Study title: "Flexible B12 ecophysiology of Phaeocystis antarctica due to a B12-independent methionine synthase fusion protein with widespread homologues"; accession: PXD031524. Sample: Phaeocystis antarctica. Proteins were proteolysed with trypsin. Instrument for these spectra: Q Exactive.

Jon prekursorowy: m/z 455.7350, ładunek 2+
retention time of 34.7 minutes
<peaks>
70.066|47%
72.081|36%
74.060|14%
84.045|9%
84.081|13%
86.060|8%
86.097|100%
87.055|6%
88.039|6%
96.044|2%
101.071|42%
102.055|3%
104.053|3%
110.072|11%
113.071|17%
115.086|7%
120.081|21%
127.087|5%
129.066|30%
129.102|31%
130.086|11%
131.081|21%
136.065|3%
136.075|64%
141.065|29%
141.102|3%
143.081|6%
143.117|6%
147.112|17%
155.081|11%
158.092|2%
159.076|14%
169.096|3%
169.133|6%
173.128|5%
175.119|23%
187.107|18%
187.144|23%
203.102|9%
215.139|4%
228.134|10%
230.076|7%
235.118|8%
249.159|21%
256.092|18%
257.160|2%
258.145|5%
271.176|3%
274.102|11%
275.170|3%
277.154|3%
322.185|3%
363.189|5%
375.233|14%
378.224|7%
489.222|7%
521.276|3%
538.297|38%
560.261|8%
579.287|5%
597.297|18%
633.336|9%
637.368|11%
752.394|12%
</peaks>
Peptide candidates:
1. GTDVYSLR (99%)
PTMs: none
Molecular formula: C39H63N11O14
Calculated monoisotopic mass: 909.4556 Da
Precursor error: -0.2 ppm
Backbone bonds with an ion: 5 of 7
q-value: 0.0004
From protein: Uncharacterized protein (PANT1444_LOCUS2509, A0A7S0HBH7)
Location: 150-157
Taxon: Phaeocystis antarctica
Fragment annotation: imm(V) 72.08, imm(T) 74.06, imm(L/I) 86.10, imm(D) 88.04, a(2) 131.08, imm(Y) 136.08, b(2)-H2O 141.07, y(1)-NH3 158.09, b(2) 159.08, y(1) 175.12, b(3)-H2O 256.09, y(2)-NH3 271.18, b(3) 274.10, y(3) 375.23, y(4)-NH3 521.28, y(4) 538.30, y(5) 637.37, y(6) 752.39